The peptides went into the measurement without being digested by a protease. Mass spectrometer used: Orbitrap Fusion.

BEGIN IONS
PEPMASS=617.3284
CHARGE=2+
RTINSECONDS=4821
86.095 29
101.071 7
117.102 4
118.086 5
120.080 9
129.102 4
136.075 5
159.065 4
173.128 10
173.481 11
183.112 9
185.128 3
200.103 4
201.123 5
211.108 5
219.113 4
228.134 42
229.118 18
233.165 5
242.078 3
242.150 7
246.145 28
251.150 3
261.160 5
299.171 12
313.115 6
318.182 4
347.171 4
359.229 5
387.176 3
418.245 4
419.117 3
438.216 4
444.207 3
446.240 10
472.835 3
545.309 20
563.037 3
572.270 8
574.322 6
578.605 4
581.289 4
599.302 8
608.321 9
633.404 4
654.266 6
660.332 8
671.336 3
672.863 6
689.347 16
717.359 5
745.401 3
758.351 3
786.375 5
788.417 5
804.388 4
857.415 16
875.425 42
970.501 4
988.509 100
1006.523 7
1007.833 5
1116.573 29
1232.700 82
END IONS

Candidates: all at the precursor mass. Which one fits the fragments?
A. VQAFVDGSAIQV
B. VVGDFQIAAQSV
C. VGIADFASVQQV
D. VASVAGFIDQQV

Answer A: VQAFVDGSAIQV.

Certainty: 99%
Peaks accounted for: {"988.509": "b10", "228.134": "b2", "875.425": "b9", "86.095": "imm. L/I", "1116.573": "b11", "246.145": "y2", "545.309": "b5", "229.118": "y2-NH3", "857.415": "b9-H2O", "689.347": "y7", "299.171": "b3", "446.240": "b4", "120.080": "imm. F", "608.321": "precursor-H2O 2+", "660.332": "b6", "242.150": "int(IQ)", "101.071": "imm. Q", "1006.523": "y10", "574.322": "y6", "786.375": "b8-H2O", "717.359": "b7", "211.108": "b2-NH3", "788.417": "y8", "359.229": "y3", "118.086": "y1", "219.113": "int(AF)", "347.171": "int(QAF)", "804.388": "b8", "970.501": "b10-H2O", "318.182": "int(AFV)", "200.103": "int(QA)", "418.245": "a4", "185.128": "int(AI)", "671.336": "y7-H2O"}